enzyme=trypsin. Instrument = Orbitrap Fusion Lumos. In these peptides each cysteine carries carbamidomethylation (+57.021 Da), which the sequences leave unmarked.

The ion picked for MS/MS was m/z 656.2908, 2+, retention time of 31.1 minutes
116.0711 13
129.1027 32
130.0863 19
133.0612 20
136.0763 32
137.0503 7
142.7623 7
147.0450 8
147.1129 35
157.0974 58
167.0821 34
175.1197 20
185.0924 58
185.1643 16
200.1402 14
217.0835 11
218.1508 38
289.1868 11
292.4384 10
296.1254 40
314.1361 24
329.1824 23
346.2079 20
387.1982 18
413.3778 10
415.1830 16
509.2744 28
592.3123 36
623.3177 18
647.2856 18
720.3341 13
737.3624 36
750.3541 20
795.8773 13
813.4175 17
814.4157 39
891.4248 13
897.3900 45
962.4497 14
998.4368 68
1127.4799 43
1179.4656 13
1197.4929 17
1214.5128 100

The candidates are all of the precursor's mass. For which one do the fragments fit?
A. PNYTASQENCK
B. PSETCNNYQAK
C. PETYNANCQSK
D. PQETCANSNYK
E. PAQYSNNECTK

Choice B, PSETCNNYQAK.

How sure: near certain
Peak labels: 147.1129 (y1); 218.1508 (y2); 346.2079 (y3); 509.2744 (y4); 623.3177 (y5); 737.3624 (y6); 897.3900 (y7); 998.4368 (y8); 1127.4799 (y9); 1214.5128 (y10); 185.0924 (b2); 314.1361 (b3); 415.1830 (b4); 129.1027 (y1-H2O); 130.0863 (y1-NH3); 200.1402 (y2-H2O); 329.1824 (y3-NH3); 720.3341 (y6-NH3); 1197.4929 (y10-NH3); 167.0821 (b2-H2O); 296.1254 (b3-H2O); 157.0974 (a2); 647.2856 (precursor-H2O++); 217.0835 (internal SE); 136.0763 (imm(Y))